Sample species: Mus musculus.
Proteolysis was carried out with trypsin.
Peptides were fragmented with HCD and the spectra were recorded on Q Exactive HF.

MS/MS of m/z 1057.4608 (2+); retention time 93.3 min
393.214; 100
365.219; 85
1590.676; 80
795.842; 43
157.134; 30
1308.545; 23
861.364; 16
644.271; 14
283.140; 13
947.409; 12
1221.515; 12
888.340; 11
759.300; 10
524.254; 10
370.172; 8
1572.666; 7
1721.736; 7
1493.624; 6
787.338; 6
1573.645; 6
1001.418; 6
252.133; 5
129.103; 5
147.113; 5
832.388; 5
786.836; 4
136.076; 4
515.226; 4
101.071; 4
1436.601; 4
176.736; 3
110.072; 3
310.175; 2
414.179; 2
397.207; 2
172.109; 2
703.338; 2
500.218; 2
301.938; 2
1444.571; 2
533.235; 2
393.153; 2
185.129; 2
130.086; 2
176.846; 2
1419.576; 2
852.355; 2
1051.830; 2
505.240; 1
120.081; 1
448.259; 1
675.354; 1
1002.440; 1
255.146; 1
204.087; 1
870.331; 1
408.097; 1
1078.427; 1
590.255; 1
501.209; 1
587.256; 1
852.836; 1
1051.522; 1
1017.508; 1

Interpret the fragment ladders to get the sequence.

The precursor, m/z 1057.4608 with charge state 2+, has neutral mass 2112.907 Da.

y series | from C-terminus | start H2O + H+ (19.018):
y1 147.113: +128.095 = K
y2 310.175: +163.062 = Y
y3 397.207: +87.032 = S
y4 500.218: +103.011 = C
y5 587.256: +87.038 = S
y6 644.271: +57.015 = G
y7 759.300: +115.029 = D
y8 888.340: +129.040 = E
y9 1001.418: +113.078 = L/I
y11 1221.515: +220.097 = a gap that fits G + Y (order open)
y12 1308.545: +87.030 = S
y13 1436.601: +128.056 = Q
y14 1493.624: +57.023 = G
y15 1590.676: +97.052 = P
Mass difference, last y ion to MH+: 523.24 = a gap of unknown composition

The b ladder begins at 1.007 (a proton) and is read from the N-terminus:
b? 393.214: +392.207 = a gap of unknown composition
b? 524.254: +131.040 = M

That gives [392.207 Da]MPGQS[220.097 Da]LEDGSCSYK; these steps do not settle the rest. L stands for leucine or isoleucine, which have the same mass.

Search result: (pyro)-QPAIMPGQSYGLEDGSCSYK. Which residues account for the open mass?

392.207 = (pyro)-QPAI (calculated 392.206)
220.097 = YG (calculated 220.085)
Whole peptide: calculated 2112.913 Da, measured 2112.907.

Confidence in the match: probable, 90%
Assignments: imm. Q (101.071); y1-H2O (129.103); y1-NH3 (130.086); imm. Y (136.076); y1 (147.113); int(AI-CO) (157.134); int(AI) (185.129); a3 (252.133); int(PGQ) (283.140); y2 (310.175); a4 (365.219); int(PGQS) (370.172); b4 (393.214); y3 (397.207); int(MPGQ) (414.179); y4 (500.218); b5 (524.254); int(PGQSY) (533.235); y5 (587.256); int(PGQSYG) (590.255); y6 (644.271); y7 (759.300); y15-H2O++ (786.836); y15-H2O++ 13C (787.338); y15++ (795.842); y16-H2O++ (852.355); y16++ (861.364); y8-H2O (870.331); y8 (888.340); y9 (1001.418); y11 (1221.515); y12 (1308.545); y13-NH3 (1419.576); y13 (1436.601); y14 (1493.624); y15-H2O (1572.666); y15-NH3 (1573.645); y15 (1590.676)